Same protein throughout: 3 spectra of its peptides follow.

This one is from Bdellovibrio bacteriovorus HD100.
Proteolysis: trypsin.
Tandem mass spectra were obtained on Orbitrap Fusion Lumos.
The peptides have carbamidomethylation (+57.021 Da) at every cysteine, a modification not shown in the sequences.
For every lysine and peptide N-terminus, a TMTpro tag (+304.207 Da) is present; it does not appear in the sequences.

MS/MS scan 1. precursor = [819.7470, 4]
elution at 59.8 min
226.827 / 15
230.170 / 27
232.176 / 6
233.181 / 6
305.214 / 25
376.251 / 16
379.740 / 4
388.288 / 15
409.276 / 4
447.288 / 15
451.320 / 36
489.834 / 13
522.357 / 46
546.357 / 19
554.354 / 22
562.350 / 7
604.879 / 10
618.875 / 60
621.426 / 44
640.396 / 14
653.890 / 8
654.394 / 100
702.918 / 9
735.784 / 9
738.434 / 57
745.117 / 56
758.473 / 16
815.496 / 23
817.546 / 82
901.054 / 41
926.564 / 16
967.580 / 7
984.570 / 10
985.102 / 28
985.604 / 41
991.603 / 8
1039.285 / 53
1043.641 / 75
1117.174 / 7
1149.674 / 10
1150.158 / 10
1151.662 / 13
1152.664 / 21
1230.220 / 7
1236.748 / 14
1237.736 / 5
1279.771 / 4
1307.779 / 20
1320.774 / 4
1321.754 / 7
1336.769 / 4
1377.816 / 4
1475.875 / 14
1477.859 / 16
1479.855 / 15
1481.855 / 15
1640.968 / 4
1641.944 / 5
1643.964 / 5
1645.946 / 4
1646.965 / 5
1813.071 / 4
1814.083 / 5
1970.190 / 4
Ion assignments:
- 451.320: y1
- 522.357: y2
- 621.426: y3
- 817.546: y5
- 409.276: y5++
- 1043.641: y7
- 901.054: y11++
- 985.102: y13++
- 967.580: y19+++
- 376.251: b1
- 447.288: b2
- 546.357: b3
- 489.834: b4++
- 554.354: b5++
- 1236.748: b6
- 618.875: b6++
- 1307.779: b7
- 654.394: b7++
- 702.918: b8++
- 1475.875: b9
- 738.434: b9++
- 1117.174: b13++
- 745.117: b13+++
- 1230.220: b15++
- 1377.816: b18++
- 815.496: prec-NH3++++
- 562.350: int(KE)
- 758.473: int(PVEK)
- 926.564: int(PAPVEK)
- 984.570: int(PVEKPE)
- 305.214: whole tag
- 985.604: y13++ iso1
Suggested sequence: AAVKEEAPAPVEKPEPVVAK
Probability correct: 99%

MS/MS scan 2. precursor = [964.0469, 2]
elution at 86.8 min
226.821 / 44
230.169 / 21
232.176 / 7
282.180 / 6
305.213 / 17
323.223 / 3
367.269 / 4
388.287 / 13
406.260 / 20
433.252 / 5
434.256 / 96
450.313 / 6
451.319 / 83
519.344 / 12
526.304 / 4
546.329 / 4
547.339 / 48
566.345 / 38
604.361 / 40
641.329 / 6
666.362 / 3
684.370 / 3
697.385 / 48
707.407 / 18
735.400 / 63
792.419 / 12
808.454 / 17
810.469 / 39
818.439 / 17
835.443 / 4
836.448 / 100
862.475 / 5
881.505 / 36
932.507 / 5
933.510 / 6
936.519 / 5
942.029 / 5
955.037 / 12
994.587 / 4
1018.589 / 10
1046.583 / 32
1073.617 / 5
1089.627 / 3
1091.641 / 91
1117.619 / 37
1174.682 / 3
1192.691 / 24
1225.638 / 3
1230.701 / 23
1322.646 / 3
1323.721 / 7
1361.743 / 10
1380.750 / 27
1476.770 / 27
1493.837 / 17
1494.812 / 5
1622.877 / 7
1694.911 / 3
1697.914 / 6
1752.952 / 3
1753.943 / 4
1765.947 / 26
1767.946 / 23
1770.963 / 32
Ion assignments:
- 451.319: y1
- 566.345: y2
- 697.385: y3
- 810.469: y4
- 881.505: y5
- 994.587: y6
- 1091.641: y7
- 546.329: y7++
- 1192.691: y8
- 1323.721: y9
- 1380.750: y10
- 1493.837: y11
- 434.256: b1
- 547.339: b2
- 604.361: b3
- 735.400: b4
- 836.448: b5
- 1046.583: b7
- 1117.619: b8
- 1230.701: b9
- 1361.743: b10
- 1476.770: b11
- 1174.682: y8-H2O
- 818.439: b5-H2O
- 406.260: a1
- 519.344: a2
- 707.407: a4
- 808.454: a5
- 1018.589: a7
- 1089.627: a8
- 955.037: prec-H2O++
- 282.180: int(PLA)
- 526.304: int(PLALM)
- 641.329: int(PLALMD)
- 305.213: whole tag
Suggested sequence: EIGMTPLALMDK
Probability correct: 99%

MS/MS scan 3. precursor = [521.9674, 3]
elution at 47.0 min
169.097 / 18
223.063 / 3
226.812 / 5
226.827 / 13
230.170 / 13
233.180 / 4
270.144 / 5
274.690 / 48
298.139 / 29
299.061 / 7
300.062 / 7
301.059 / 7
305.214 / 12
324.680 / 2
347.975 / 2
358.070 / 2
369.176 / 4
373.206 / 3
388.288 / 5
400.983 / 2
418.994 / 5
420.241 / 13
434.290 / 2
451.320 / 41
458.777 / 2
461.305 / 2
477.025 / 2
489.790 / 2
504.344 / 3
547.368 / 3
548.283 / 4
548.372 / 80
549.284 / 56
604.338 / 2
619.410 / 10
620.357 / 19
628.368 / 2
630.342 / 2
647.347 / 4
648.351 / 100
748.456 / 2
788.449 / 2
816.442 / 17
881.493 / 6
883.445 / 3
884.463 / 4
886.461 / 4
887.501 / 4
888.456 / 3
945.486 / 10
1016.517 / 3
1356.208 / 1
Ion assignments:
- 451.320: y1
- 548.372: y2
- 274.690: y2++
- 619.410: y3
- 748.456: y4
- 458.777: y6++
- 420.241: b1
- 549.284: b2
- 648.351: b3
- 816.442: b5
- 945.486: b6
- 1016.517: b7
- 434.290: y1-NH3
- 630.342: b3-H2O
- 620.357: a3
- 788.449: a5
- 169.097: int(PA)
- 298.139: int(PAE)
- 369.176: int(PAEA)
- 305.214: whole tag
Suggested sequence: DEVPAEAPK
Probability correct: 99%

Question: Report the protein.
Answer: Translation initiation factor IF-2 (infB, Q6MMS6).

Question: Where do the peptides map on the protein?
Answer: EIGMTPLALMDK (12-23), DEVPAEAPK (101-109), AAVKEEAPAPVEKPEPVVAK (166-185).

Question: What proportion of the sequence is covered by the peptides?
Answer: Residues covered: 41; residues in the protein: 975; coverage: 4%.